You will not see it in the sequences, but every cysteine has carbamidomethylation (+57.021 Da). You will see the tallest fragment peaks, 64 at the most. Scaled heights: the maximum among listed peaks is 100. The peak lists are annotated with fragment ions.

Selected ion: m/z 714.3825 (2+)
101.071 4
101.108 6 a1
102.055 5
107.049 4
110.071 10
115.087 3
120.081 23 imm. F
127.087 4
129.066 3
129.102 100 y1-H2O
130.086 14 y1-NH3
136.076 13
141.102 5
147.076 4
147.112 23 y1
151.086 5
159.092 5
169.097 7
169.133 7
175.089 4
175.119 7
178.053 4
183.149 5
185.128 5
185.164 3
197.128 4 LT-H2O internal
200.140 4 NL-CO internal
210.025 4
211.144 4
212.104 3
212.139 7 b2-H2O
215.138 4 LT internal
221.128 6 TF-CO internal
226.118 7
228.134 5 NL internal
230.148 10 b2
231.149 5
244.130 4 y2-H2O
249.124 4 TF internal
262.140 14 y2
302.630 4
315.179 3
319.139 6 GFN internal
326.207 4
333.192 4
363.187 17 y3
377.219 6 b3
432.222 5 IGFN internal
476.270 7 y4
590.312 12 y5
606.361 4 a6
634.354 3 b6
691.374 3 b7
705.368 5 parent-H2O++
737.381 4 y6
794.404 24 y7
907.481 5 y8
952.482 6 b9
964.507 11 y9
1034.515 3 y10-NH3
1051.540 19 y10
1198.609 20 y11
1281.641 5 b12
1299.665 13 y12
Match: KTFSGIGFNLTDK
Estimated probability: 0.99
Monoisotopic mass: 1426.7456 Da
Precursor mass error: +3.4 ppm
Bonds covered: 12 of 12
Measured neutral mass: 1426.750 Da
Order not shown by the fragments: none

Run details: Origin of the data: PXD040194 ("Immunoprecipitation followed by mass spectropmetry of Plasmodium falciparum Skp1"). In terms of species, the sample is from Plasmodium falciparum 3D7. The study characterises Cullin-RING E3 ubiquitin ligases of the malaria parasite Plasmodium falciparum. Protein digestion was performed with trypsin. Acquired on Q Exactive HF with HCD.